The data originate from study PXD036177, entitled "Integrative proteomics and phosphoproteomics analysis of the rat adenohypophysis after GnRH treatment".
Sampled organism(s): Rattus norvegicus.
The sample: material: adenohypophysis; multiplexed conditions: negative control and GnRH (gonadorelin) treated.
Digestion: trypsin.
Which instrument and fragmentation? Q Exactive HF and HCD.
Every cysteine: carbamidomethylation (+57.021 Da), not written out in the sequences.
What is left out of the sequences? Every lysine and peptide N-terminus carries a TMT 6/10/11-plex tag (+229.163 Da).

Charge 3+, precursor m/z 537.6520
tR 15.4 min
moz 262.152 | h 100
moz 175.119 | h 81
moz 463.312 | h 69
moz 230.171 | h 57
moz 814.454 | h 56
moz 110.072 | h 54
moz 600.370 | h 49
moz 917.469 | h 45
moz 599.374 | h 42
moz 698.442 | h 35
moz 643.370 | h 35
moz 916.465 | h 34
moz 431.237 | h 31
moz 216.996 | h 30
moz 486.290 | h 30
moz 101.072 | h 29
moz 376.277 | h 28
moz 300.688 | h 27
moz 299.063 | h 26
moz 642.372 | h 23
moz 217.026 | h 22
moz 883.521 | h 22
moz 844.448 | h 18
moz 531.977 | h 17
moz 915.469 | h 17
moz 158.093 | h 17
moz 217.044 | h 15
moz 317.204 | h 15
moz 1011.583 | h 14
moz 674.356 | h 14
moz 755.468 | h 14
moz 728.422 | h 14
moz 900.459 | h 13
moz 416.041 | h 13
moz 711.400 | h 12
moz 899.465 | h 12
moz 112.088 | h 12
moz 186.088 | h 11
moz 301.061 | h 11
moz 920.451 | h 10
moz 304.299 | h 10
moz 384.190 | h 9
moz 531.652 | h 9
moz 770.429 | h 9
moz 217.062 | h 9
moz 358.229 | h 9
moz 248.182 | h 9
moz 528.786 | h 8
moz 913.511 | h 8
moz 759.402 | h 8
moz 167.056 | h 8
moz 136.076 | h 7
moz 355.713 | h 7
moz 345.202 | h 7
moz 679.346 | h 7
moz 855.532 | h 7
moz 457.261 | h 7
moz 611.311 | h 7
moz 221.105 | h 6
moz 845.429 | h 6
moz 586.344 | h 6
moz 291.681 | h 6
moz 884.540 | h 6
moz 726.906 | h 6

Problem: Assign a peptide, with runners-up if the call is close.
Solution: QQLVGQQHSK
Conf.: 0.99
Close rivals: none close

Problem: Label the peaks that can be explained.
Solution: 101.072 imm Q; 110.072 imm H; 230.171 intact tag; 291.681 y3-H2O++; 300.688 y3++; 355.713 y4-H2O++; 358.229 b1+; 376.277 y1+; 457.261 y6++; 463.312 y2+; 486.290 b2+; 531.652 p-H2O+++; 531.977 p-NH3+++; 599.374 b3+; 600.370 y3+; 698.442 b4+; 711.400 y4-NH3+; 728.422 y4+; 755.468 b5+; 855.532 a6+; 883.521 b6+; 913.511 y6+; 1011.583 b7+